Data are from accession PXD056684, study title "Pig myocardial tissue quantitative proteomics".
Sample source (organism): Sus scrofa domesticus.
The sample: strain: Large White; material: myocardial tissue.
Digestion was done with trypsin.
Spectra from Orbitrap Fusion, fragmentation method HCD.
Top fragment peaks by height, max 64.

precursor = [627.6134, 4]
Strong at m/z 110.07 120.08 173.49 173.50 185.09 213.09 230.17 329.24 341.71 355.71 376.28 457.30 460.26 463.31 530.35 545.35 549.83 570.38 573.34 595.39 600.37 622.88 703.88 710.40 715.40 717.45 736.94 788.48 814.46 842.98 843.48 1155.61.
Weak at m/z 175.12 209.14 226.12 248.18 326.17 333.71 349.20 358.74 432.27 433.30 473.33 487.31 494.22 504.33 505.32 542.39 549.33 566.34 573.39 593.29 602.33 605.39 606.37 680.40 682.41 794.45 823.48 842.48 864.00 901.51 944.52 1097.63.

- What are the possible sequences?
  [TMT6plex]-TELHIPDLDLK[TMT6plex]EDPGK[TMT6plex], probability 99%

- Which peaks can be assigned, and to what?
  immonium H at 110.07, internal PD-CO at 185.09, internal PD at 213.09, cleaved tag at 230.17, internal IPD at 326.17, b4 2+ at 355.71, y1 at 376.28, a2 at 432.27, y2 at 433.30, b2 at 460.26, internal K[TMT6plex]E at 487.31, y3 at 530.35, a3 at 545.35, y6 2+ at 566.34, b3 at 573.34, internal K[TMT6plex]ED at 602.33, y7 2+ at 622.88, y8 2+ at 680.40, a4 at 682.41, b4 at 710.40, y9 2+ at 736.94, y10 2+ at 794.45, b5 at 823.48, y11 2+ at 842.98, y11 2+ iso1 at 843.48